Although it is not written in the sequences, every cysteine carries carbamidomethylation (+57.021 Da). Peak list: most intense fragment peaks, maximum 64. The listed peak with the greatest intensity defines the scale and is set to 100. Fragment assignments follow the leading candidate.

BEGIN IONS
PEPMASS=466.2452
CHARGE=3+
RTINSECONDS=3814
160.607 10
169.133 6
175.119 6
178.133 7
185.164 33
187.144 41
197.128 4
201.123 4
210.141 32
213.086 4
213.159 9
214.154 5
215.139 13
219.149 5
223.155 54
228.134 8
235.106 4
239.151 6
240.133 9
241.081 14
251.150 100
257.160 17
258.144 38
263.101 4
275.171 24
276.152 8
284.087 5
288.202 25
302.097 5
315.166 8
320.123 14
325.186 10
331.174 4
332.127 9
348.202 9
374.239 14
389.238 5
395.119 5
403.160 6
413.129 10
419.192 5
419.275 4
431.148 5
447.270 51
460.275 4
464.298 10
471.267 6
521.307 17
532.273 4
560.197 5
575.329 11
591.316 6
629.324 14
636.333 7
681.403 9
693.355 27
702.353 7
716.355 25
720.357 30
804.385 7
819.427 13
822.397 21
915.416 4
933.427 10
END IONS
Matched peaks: int. PV-28 169.133; int. PV 197.128; a(2) 223.155; int. VQ 228.134; int. DF-28 235.106; b(2) 251.150; y(2)-18 257.160; y(2)-17 258.144; int. DF 263.101; y(2) 275.171; int. EGD-18 284.087; int. EGD 302.097; int. GDF 320.123; int. PVQ 325.186; b(3) 348.202; y(3) 374.239; int. GDFV 419.192; a(4) 419.275; b(4) 447.270; y(4) 521.307; b(5) 575.329; y(5) 636.333; y(6) 693.355; y(7)-18 804.385; y(7) 822.397; y(8)-17 933.427
Best match: HIPVQEGDFVQK
Est. probability: 99%
Alternatives: n/a
PTMs: none | Elemental formula: C63H97N17O19 | Explained intensity: 53% | Backbone bonds with an ion: 9 of 11 | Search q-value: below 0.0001 | Measured neutral mass: 1395.714 Da | Stretches of unproven order: H1-I2, Q11-K12

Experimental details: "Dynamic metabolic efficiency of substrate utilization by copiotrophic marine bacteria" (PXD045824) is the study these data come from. The study covers Alteromonas macleodii and Ruegeria pomeroyi DSS-3. Enzymatic digestion was performed using trypsin. Instrument for these spectra: Orbitrap Fusion.